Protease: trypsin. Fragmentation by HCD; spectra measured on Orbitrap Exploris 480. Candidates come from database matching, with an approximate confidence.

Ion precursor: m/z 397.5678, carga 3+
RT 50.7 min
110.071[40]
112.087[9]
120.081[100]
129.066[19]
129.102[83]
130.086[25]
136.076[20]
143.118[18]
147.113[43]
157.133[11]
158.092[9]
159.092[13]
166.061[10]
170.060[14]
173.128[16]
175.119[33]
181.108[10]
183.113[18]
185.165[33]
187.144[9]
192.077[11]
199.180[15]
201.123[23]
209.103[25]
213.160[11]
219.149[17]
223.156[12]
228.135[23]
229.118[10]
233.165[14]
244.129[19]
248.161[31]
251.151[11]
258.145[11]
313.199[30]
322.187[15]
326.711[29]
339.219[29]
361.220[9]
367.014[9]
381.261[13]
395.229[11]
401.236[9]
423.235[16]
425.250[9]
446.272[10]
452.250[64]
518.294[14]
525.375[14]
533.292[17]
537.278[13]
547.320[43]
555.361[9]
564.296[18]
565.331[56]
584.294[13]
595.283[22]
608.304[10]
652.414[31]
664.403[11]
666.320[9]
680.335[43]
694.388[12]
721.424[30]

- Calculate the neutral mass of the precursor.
  1189.682 Da, i.e. (m/z − 1.00728) × 3.

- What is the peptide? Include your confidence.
  KVILAAGDTFR (prob. 99%)

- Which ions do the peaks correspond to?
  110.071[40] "?"
112.087[9] "imm. R-NH3"
120.081[100] "imm. F"
129.066[19] "?"
129.102[83] "?"
130.086[25] "?"
136.076[20] "?"
143.118[18] "?"
147.113[43] "?"
157.133[11] "?"
158.092[9] "y1-NH3"
159.092[13] "?"
166.061[10] "?"
170.060[14] "?"
173.128[16] "?"
175.119[33] "y1"
181.108[10] "?"
183.113[18] "?"
185.165[33] "?"
187.144[9] "?"
192.077[11] "?"
199.180[15] "?"
201.123[23] "?"
209.103[25] "?"
213.160[11] "?"
219.149[17] "?"
223.156[12] "?"
228.135[23] "?"
229.118[10] "?"
233.165[14] "?"
244.129[19] "?"
248.161[31] "?"
251.151[11] "?"
258.145[11] "?"
313.199[30] "?"
322.187[15] "y2"
326.711[29] "?"
339.219[29] "?"
361.220[9] "?"
367.014[9] "?"
381.261[13] "?"
395.229[11] "?"
401.236[9] "?"
423.235[16] "y3"
425.250[9] "?"
446.272[10] "?"
452.250[64] "?"
518.294[14] "?"
525.375[14] "b5"
533.292[17] "?"
537.278[13] "?"
547.320[43] "?"
555.361[9] "?"
564.296[18] "?"
565.331[56] "?"
584.294[13] "?"
595.283[22] "y5"
608.304[10] "?"
652.414[31] "?"
664.403[11] "?"
666.320[9] "y6"
680.335[43] "?"
694.388[12] "?"
721.424[30] "?"